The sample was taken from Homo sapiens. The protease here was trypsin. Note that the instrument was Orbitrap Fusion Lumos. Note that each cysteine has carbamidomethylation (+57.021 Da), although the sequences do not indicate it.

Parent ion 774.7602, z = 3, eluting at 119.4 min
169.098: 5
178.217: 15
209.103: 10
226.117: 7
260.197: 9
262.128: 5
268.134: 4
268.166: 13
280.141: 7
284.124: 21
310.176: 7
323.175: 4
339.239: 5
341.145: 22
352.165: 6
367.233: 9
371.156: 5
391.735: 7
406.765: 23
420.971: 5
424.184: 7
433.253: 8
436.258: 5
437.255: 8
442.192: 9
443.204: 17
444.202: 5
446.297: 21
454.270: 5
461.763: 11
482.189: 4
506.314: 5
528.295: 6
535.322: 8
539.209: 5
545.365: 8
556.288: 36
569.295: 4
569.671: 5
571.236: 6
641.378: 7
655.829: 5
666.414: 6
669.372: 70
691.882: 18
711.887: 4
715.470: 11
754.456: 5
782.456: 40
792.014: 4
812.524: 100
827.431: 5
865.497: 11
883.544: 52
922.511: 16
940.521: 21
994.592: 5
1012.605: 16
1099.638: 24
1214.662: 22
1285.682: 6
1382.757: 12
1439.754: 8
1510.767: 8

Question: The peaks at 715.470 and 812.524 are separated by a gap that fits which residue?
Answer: Subtraction gives 97.054, which matches the residue mass of proline (P) (97.053).

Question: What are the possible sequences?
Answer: HAAYILLTGPADSEAPGLVSVIK (prob. 0.99)

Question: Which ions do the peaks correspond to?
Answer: PA internal 169.098, b2 209.103, GPA internal 226.117, y2 260.197, b3-H2O 262.128, PGL internal 268.166, b3 280.141, PAD internal 284.124, GPAD internal 341.145, PGLV internal 367.233, PADS internal 371.156, b7^2+ 391.735, y8^2+ 406.765, b8-H2O^2+ 433.253, b4 443.204, y4 446.297, b9-H2O^2+ 461.763, a5 528.295, y5 545.365, b5 556.288, PADSEA internal 571.236, a6 641.378, b6 669.372, y14^2+ 691.882, y15-NH3^2+ 711.887, y7 715.470, a7 754.456, b7 782.456, y8 812.524, b8-H2O 865.497, b9-H2O 922.511, b9 940.521, y10-H2O 994.592, y10 1012.605, y11 1099.638, y12 1214.662, y13 1285.682, y14 1382.757, y15 1439.754, b15 1510.767

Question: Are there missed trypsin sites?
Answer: There are none.

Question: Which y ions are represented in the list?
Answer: y2, y4, y5, y7, y8, y10, y11, y12, y13, y14 and y15.

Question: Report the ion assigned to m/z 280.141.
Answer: Ion b3 is the peak at m/z 280.141: the first 3 residues (HAA), charge 1+.